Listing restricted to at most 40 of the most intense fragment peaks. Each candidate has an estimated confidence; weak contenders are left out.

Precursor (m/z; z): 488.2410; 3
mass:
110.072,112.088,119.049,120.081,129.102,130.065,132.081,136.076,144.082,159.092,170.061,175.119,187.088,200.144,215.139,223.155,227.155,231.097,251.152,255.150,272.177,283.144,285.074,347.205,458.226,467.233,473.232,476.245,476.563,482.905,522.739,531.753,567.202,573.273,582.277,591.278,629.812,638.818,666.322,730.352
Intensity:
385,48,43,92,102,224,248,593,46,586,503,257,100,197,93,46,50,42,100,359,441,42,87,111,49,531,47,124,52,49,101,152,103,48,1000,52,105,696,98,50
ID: WLTEWRDEATR
ID confidence: 0.99
Elemental formula: C65H95N19O20
Error: +0.7 ppm
Source protein: Structure-specific endonuclease subunit MUS81 (MUS81, Q96NY9)
Observed mass: 1461.701 Da
Order not shown by the fragments: W5-R6, A9-T10
Annotation:
ion	m/z
y1	175.119
y3	347.205
y4	476.245
y5	591.278
y7++	467.233
y8++	531.753
y9++	582.277
y10++	638.818
y5-H2O	573.273
y6-NH3	730.352
y7-H2O++	458.226
y10-H2O++	629.812
a2	272.177
internal-LT	215.139
internal-TE	231.097
immonium R-NH3	112.088
immonium W	159.092

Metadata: The sample was taken from Homo sapiens. Conditions of this sample: treatment: SP1 motif DNA; method: label-free; reduction/alkylation: TCEP and MMTS. Digestion was done with trypsin. How were the ions fragmented? By HCD.